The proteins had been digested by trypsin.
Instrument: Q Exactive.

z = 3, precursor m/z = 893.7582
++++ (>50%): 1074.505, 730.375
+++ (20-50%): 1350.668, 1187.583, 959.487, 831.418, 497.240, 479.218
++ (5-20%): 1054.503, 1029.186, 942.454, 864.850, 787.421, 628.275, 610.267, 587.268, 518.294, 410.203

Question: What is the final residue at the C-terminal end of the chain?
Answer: Arginine, i.e. R.

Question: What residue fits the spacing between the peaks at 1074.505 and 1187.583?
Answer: Taking the difference yields 113.078, in agreement with leucine or isoleucine (L/I), residue mass 113.084.

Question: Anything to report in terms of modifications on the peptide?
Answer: Affirmative: cyclisation to pyroglutamate on the N-terminus and oxidation on M11.

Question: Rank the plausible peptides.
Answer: [Gln->pyro-Glu]-QAVQSMVQQAM[Oxidation]QYIDQTPDIETR
How sure: 90%

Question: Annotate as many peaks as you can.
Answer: [(410.20, "b4"), (479.22, "b5-18"), (497.24, "b5"), (518.29, "y4"), (610.27, "b6-18"), (628.28, "b6"), (730.38, "y6"), (831.42, "y7"), (942.45, "y8-17"), (959.49, "y8"), (1054.50, "b10"), (1074.51, "y9"), (1187.58, "y10"), (1350.67, "y11")]

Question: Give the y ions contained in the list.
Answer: y4, y6, y7, y8, y9, y10 and y11.